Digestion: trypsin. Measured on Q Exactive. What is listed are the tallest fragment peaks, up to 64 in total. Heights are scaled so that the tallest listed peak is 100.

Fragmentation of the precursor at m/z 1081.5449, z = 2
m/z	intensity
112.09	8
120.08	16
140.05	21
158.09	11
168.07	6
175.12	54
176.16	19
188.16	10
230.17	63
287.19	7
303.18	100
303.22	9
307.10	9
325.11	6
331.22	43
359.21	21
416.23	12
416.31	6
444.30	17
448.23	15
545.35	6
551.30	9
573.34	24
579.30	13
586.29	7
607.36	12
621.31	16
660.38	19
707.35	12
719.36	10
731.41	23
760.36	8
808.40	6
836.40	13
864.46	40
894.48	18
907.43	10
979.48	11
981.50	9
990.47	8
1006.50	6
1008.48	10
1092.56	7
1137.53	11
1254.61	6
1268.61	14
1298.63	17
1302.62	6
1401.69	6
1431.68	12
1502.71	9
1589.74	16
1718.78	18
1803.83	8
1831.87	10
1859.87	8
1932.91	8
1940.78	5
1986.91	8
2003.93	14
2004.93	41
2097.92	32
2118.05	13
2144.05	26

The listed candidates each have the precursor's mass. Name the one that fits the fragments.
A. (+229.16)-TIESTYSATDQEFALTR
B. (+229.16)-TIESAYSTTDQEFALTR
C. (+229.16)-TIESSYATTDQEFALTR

(+229.16)-TIESAYSTTDQEFALTR, candidate B. b and y ion matches: 14 for A, 18 for B and 14 for C.

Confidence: 0.99
Marked peaks: 230.17 intact tag, 175.12 y1, 331.22 b1, 864.46 y7, 573.34 b3, 731.41 b5, 660.38 b4, 1718.78 y15, 894.48 b6, 1298.63 b10, 444.30 b2, 1589.74 y14, 120.08 F immonium, 1268.61 y11, 607.36 y5, 1431.68 y12, 979.48 y8, 158.09 y1-NH3, 907.43 y16-H2O²⁺, 1831.87 y16, 1502.71 y13, 981.50 b7, 303.22 a1, 112.09 R-NH3 immonium, 416.31 a2, 545.35 a3